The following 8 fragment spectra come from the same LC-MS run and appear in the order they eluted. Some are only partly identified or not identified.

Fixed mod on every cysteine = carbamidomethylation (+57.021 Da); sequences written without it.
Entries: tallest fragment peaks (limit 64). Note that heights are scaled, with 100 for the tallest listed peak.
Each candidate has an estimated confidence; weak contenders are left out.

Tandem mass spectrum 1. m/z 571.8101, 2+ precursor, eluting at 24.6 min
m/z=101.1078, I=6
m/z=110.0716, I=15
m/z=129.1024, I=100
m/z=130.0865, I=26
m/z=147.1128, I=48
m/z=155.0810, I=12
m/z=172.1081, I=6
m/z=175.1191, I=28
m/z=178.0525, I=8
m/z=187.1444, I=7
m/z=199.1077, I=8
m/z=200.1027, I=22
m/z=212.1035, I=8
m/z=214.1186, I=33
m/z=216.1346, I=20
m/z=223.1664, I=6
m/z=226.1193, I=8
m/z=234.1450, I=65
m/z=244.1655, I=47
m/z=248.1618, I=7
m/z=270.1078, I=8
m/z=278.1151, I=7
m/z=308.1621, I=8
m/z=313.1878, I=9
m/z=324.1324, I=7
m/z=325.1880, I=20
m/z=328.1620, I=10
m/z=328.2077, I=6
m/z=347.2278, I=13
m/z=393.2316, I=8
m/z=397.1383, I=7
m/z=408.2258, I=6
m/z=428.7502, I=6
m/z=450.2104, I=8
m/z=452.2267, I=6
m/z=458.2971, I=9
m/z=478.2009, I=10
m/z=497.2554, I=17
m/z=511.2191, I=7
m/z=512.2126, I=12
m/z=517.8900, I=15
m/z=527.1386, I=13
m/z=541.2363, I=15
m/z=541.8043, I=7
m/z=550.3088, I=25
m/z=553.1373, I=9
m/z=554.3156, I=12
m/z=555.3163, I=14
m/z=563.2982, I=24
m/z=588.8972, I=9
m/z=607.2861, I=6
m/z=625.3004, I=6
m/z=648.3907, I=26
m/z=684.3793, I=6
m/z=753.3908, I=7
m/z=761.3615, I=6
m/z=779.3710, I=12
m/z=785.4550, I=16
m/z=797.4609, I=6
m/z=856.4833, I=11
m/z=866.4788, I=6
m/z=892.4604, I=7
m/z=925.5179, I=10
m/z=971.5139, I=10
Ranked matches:
  (carb)-KDAHSTLLSK (almost certain, 99%)
Precursor error: -3.1 ppm; Backbone bonds with an ion: 7 of 9; Protein match: Protein NipSnap homolog 1 (NIPSNAP1, Q9BPW8); Order taken from the database: S5-L7
Ions assigned:
147.1128,y1 +K
234.1450,y2 +S
347.2278,y3 +L
648.3907,y6 +STL
785.4550,y7 +H
393.2316,y7++
856.4833,y8 +A
428.7502,y8++
971.5139,y9 +D
172.1081,b1 +(carb)-K
129.1024,y1-H2O
130.0865,y1-NH3
216.1346,y2-H2O
270.1078,b2-NH3
478.2009,b4-NH3
779.3710,b7-NH3
892.4604,b8-NH3
563.2982,precursor-NH3++
324.1324,int(DAH)
101.1078,imm(K)
110.0716,imm(H)

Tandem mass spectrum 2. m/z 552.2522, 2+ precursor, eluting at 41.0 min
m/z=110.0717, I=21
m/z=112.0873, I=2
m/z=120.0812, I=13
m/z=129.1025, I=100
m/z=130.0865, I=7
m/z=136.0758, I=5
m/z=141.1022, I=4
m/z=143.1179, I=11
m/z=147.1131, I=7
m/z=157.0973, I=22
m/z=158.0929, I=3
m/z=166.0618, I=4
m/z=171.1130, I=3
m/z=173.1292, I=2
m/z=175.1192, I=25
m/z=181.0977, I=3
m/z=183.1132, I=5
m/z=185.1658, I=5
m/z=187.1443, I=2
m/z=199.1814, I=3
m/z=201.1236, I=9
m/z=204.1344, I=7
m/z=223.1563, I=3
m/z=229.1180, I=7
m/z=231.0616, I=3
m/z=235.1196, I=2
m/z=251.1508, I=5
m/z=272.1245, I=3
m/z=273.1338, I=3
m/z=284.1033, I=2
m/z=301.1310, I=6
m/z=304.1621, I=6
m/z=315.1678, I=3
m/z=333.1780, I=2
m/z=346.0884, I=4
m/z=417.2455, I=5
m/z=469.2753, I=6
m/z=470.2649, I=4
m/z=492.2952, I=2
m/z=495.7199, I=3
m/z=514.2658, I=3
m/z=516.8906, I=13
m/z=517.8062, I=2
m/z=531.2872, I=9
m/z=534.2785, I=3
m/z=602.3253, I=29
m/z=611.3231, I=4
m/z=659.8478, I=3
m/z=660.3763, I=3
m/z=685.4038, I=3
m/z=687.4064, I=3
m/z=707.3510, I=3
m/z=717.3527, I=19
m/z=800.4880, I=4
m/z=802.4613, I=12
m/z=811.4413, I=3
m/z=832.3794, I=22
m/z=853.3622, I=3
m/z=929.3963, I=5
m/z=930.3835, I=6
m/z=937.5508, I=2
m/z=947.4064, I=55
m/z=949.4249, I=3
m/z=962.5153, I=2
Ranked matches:
  (carb)-IDDDANLER (almost certain, 99%)
Precursor error: +0.7 ppm; Backbone bonds with an ion: 8 of 8; Protein match: All-trans-retinol dehydrogenase [NAD(+)] ADH4 (ADH4, P08319); Order taken from the database: none
Ions assigned:
175.1192,y1 +R
304.1621,y2 +E
417.2455,y3 +L
531.2872,y4 +N
602.3253,y5 +A
717.3527,y6 +D
832.3794,y7 +D
947.4064,y8 +D
157.0973,b1 +(carb)-I
272.1245,b2 +D
158.0929,y1-NH3
514.2658,y4-NH3
930.3835,y8-NH3
129.1025,a1
231.0616,int(DD)
346.0884,int(DDD)
112.0873,imm(R-NH3)

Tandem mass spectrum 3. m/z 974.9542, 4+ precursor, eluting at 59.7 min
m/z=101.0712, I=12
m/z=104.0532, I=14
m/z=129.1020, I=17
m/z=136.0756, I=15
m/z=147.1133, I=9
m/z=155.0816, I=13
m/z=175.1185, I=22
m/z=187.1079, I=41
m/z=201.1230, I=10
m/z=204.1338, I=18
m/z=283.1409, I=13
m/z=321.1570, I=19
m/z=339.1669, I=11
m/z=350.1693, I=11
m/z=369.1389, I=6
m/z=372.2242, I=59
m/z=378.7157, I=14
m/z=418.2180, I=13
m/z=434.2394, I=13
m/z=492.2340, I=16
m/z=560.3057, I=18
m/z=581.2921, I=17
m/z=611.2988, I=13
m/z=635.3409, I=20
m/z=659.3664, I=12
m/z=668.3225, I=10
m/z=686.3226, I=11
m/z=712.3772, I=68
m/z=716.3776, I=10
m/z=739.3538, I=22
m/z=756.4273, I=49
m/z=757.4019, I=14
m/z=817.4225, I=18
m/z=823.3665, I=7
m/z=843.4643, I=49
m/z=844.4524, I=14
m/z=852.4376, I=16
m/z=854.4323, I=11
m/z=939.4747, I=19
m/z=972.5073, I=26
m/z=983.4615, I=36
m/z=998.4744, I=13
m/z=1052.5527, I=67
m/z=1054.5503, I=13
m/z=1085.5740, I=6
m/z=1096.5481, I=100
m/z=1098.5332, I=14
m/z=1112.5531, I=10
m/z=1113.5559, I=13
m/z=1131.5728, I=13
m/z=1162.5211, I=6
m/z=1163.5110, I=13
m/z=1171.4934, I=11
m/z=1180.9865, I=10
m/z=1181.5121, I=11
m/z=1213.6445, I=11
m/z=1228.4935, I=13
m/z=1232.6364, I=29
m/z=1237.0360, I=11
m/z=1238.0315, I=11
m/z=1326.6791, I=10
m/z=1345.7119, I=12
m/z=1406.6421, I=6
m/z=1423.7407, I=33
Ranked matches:
  KTHLCDVEIPGQGPMCESNSTMPGPSLESPVSTPAGK isolated at M+1 (highly likely, 85%)
Backbone bonds with an ion: 15 of 36; Protein match: Deaminated glutathione amidase (NIT1, Q86X76); Order taken from the database: K1-V7, P10-M22, P25-S26, S32-T33, P34-A35
Ions assigned:
147.1133,y1 +K
204.1338,y2 +G
372.2242,y4 +PA
560.3057,y6 +ST
659.3664,y7 +V
756.4273,y8 +P
378.7157,y8++
843.4643,y9 +S
972.5073,y10 +E
1085.5740,y11 +L
635.3409,y13++ +PS
1326.6791,y14 +G
1423.7407,y15 +P
712.3772,y15++
854.4323,b7
983.4615,b8 +E
492.2340,b8++
1096.5481,b9 +I
1237.0360,b22++
129.1020,y1-H2O
187.1079,y2-NH3
1162.5211,b21-H2O++
155.0816,int(PG)
201.1230,int(SL)
283.1409,int(PGQ)
339.1669,int(PGPS)
581.2921,int(PGPSLE)
101.0712,imm(Q)
104.0532,imm(M)

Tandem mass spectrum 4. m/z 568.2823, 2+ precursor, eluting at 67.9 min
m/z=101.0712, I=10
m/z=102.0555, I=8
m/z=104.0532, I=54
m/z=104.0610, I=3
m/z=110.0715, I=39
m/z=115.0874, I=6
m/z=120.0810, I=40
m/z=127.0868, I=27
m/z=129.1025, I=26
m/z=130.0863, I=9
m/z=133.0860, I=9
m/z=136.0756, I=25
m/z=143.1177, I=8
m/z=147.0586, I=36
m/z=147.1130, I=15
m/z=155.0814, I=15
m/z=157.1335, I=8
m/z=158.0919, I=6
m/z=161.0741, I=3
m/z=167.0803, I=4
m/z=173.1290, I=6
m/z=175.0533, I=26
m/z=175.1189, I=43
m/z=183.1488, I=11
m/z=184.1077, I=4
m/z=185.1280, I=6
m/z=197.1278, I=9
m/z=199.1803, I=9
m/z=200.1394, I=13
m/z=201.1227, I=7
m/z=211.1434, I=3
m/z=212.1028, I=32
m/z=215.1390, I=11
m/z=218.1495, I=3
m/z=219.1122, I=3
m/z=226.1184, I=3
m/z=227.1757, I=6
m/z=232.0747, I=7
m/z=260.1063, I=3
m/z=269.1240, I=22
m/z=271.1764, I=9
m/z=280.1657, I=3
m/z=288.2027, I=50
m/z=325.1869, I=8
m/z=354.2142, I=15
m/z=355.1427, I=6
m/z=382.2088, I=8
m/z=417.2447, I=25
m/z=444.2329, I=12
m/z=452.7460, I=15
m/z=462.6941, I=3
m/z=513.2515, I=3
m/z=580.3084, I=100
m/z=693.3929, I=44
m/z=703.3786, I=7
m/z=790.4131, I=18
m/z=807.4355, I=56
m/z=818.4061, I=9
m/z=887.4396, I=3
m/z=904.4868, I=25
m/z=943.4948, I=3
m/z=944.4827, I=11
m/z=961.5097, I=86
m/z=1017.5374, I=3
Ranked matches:
  (carb)-MGPNIYELR (almost certain, 99%)
Precursor error: +0.8 ppm; Backbone bonds with an ion: 8 of 8; Protein match: Protein NipSnap homolog 1 (NIPSNAP1, Q9BPW8); Order taken from the database: none
Ions assigned:
175.1189,y1 +R
288.2027,y2 +L
417.2447,y3 +E
580.3084,y4 +Y
693.3929,y5 +I
807.4355,y6 +N
904.4868,y7 +P
452.7460,y7++
961.5097,y8 +G
175.0533,b1 +(carb)-M
232.0747,b2 +G
158.0919,y1-NH3
271.1764,y2-NH3
790.4131,y6-NH3
444.2329,y7-NH3++
943.4948,y8-H2O
944.4827,y8-NH3
147.0586,a1
127.0868,int(GP-CO)
155.0814,int(GP)
184.1077,int(PN-CO)
212.1028,int(PN)
269.1240,int(GPN)
325.1869,int(PNI)
382.2088,int(GPNI)
102.0555,imm(E)
104.0532,imm(M)
136.0756,imm(Y)

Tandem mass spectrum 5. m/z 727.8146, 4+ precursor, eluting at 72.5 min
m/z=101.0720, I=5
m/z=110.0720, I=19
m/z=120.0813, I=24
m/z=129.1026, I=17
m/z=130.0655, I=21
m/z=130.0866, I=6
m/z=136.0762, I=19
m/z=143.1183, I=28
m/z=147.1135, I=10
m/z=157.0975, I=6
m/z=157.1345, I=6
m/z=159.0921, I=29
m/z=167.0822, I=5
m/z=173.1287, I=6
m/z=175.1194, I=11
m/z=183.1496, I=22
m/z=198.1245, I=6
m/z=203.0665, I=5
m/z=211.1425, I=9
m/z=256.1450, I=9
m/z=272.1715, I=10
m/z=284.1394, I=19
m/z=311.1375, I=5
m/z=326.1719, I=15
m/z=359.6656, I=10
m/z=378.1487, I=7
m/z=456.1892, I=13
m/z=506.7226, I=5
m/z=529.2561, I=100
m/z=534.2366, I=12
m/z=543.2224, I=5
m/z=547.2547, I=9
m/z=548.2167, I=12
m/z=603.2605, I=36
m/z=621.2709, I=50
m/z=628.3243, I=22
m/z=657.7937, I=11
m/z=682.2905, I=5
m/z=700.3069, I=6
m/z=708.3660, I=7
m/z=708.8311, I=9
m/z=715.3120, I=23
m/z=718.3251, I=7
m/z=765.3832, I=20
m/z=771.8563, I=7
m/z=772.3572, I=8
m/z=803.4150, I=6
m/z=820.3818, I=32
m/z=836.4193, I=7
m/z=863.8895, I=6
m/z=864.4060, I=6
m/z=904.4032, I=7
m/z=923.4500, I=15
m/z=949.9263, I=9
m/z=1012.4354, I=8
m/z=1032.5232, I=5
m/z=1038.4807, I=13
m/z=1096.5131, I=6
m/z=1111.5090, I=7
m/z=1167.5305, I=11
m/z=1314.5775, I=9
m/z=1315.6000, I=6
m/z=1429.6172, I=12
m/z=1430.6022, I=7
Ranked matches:
  (ac)-M(ox)MYGVSPWGDSPIDFEDSAHVPCPR (about even, 55%)
  (ac)-MM(ox)YGVSPWGDSPIDFEDSAHVPCPR (about even, 40%)
Protein match: Acetyl-CoA carboxylase 1 (ACACA, Q13085)
Ions assigned for the first candidate:
175.1194,y1 +R
272.1715,y2 +P
529.2561,y4 +PC
628.3243,y5 +V
765.3832,y6 +H
836.4193,y7 +A
923.4500,y8 +S
1038.4807,y9 +D
1167.5305,y10 +E
1314.5775,y11 +F
657.7937,y11++
1429.6172,y12 +D
715.3120,y12++
771.8563,y13++ +I
820.3818,y14++ +P
547.2547,y14+++
863.8895,y15++ +S
949.9263,y17++ +GD
129.1026,int(GV-CO)
157.0975,int(GV)
183.1496,int(PI-CO)
203.0665,int(DS)
211.1425,int(PI)
256.1450,int(PW-CO)
284.1394,int(PW)
326.1719,int(PID)
456.1892,int(PWGD)
543.2224,int(PWGDS)
110.0720,imm(H)
120.0813,imm(F)
136.0762,imm(Y)
159.0921,imm(W)
772.3572,y13++ iso1

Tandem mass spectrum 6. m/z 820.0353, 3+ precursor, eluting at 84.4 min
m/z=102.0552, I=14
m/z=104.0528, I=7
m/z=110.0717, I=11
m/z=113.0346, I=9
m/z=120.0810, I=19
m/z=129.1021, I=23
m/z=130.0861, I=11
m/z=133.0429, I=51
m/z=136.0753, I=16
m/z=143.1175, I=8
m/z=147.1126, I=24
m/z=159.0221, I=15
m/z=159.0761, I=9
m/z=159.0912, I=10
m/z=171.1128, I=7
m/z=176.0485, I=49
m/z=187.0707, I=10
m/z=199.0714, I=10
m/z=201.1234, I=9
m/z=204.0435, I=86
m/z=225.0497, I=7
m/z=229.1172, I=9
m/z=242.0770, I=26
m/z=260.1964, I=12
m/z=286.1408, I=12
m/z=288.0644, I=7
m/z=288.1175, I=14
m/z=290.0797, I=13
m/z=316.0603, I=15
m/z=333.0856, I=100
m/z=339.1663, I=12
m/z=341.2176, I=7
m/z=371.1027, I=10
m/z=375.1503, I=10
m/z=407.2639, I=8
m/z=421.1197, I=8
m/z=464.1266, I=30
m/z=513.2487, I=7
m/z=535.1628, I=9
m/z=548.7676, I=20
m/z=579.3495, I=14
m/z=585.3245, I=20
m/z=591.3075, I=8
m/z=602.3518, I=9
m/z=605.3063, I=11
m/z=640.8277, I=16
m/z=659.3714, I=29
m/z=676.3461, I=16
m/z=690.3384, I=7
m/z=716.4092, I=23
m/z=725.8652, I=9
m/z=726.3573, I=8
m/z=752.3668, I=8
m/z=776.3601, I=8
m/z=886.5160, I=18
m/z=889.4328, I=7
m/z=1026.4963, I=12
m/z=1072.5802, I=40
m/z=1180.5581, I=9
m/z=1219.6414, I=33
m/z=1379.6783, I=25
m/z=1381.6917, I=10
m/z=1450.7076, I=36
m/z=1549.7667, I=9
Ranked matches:
  (carb)-CEMASTGEVACFGEGIHTAFLK (almost certain, 99%)
Precursor error: +3.2 ppm; Backbone bonds with an ion: 15 of 21; Protein match: Carbamoyl-phosphate synthase [ammonia], mitochondrial (CPS1, P31327); Order taken from the database: S5-E8, G13-E14, G15-I16, T18-A19
Ions assigned:
147.1126,y1 +K
260.1964,y2 +L
407.2639,y3 +F
579.3495,y5 +TA
716.4092,y6 +H
886.5160,y8 +GI
1072.5802,y10 +GE
1219.6414,y11 +F
1379.6783,y12 +C
690.3384,y12++
1450.7076,y13 +A
725.8652,y13++
1549.7667,y14 +V
204.0435,b1 +(carb)-C
333.0856,b2 +E
464.1266,b3 +M
535.1628,b4 +A
129.1021,y1-H2O
130.0861,y1-NH3
176.0485,a1
143.1175,int(VA-CO)
159.0761,int(AS)
171.1128,int(VA)
187.0707,int(GE)
201.1234,int(EV-CO)
229.1172,int(EV)
286.1408,int(GEV)
288.1175,int(TGE)
375.1503,int(STGE)
102.0552,imm(E)
104.0528,imm(M)
110.0717,imm(H)
120.0810,imm(F)
133.0429,imm(C(cam))

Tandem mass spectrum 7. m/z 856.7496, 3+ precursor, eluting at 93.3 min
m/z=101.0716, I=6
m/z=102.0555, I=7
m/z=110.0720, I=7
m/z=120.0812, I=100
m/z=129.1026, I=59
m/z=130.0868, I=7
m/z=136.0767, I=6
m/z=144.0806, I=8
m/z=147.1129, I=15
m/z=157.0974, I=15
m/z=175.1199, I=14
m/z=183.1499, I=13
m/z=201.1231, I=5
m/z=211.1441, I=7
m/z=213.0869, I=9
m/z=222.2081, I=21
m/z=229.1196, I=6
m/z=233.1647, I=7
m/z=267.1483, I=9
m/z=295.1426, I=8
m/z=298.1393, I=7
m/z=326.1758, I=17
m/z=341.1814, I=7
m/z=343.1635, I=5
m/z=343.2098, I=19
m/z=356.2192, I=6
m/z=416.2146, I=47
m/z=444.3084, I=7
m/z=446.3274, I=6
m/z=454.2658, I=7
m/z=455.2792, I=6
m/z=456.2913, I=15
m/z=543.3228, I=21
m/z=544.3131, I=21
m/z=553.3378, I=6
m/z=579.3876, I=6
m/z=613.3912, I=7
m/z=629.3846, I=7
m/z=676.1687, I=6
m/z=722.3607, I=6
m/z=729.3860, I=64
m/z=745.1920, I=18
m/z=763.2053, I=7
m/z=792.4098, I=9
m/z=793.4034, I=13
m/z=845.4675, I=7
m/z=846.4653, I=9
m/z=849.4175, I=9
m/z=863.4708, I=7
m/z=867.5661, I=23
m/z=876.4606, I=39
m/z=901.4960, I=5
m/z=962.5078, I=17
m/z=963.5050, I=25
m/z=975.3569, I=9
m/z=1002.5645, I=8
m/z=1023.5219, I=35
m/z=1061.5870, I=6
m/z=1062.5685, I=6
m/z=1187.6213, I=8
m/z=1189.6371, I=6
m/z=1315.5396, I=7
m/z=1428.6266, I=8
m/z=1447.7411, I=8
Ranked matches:
  CEDCQSLVKPDIVFFGESLPAR isolated at M+1 (highly likely, 90%)
Backbone bonds with an ion: 8 of 21; Protein match: NAD-dependent protein deacetylase sirtuin-2 (SIRT2, Q8IXJ6); Order taken from the database: C1-K9, P10-V13, G16-E17, P20-A21
Ions assigned:
175.1199,y1 +R
343.2098,y3 +PA
456.2913,y4 +L
543.3228,y5 +S
729.3860,y7 +GE
876.4606,y8 +F
1023.5219,y9 +F
1447.7411,y13
326.1758,y3-NH3
676.1687,b5-NH3
763.2053,b6-NH3
975.3569,b8-NH3
1315.5396,b11-NH3
1428.6266,b12-NH3
183.1499,int(LP-CO)
201.1231,int(SL)
211.1441,int(LP)
213.0869,int(PD)
229.1196,int(DI)
267.1483,int(FF-CO)
295.1426,int(FF)
341.1814,int(KPD)
454.2658,int(KPDI)
101.0716,imm(Q)
102.0555,imm(E)
120.0812,imm(F)

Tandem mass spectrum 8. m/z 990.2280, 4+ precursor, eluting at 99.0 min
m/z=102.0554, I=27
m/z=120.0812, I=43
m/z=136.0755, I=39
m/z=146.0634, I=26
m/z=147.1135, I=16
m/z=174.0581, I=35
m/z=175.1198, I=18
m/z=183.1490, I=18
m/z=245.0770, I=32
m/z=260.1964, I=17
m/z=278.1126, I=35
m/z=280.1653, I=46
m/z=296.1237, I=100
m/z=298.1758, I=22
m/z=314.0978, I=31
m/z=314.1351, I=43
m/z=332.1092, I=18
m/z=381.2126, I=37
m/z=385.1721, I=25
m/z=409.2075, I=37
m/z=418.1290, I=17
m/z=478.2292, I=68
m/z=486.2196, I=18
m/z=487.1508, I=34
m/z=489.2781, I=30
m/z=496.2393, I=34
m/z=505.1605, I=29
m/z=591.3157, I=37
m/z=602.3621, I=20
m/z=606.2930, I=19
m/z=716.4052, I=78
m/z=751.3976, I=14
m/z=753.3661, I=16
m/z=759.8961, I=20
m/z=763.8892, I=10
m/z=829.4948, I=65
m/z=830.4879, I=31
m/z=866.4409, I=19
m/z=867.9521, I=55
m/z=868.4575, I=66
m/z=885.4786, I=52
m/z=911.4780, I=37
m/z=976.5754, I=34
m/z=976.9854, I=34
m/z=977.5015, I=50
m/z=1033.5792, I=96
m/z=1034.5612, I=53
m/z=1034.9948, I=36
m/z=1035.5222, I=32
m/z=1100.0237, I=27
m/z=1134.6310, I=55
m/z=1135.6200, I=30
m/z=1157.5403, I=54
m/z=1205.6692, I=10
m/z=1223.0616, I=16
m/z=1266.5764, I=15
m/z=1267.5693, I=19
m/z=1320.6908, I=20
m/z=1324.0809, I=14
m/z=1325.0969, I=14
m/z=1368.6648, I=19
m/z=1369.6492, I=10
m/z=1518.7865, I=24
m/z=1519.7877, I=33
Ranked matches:
  (ac)-ESPLSLYNEELVSMNVQGDYEPTDATGFININSLR (highly likely, 90%)
Precursor error: +5.1 ppm; Backbone bonds with an ion: 11 of 34; Protein match: Argininosuccinate synthase (ASS1, P00966); Order taken from the database: E1-E21, P22-T23, N32-L34
Ions assigned:
175.1198,y1 +R
489.2781,y4 +NSL
602.3621,y5 +I
716.4052,y6 +N
829.4948,y7 +I
976.5754,y8 +F
1033.5792,y9 +G
1134.6310,y10 +T
1205.6692,y11 +A
1320.6908,y12 +D
1518.7865,y14 +PT
759.8961,y14++
751.3976,y14-NH3++
1368.6648,y25-H2O++
280.1653,int(SPL-H2O)
296.1237,int(PTD-H2O)
298.1758,int(SPL)
314.1351,int(PTD)
385.1721,int(PTDA)
478.2292,int(SLYN)
486.2196,int(NEEL)
102.0554,imm(E)
120.0812,imm(F)
136.0755,imm(Y)
1519.7877,y14 iso1

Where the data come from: The sample comes from Homo sapiens. Sample conditions: material: liver tissue; method: LC-MS/MS, Q Exactive HF. The proteins had been digested by trypsin. The data were collected using HCD fragmentation.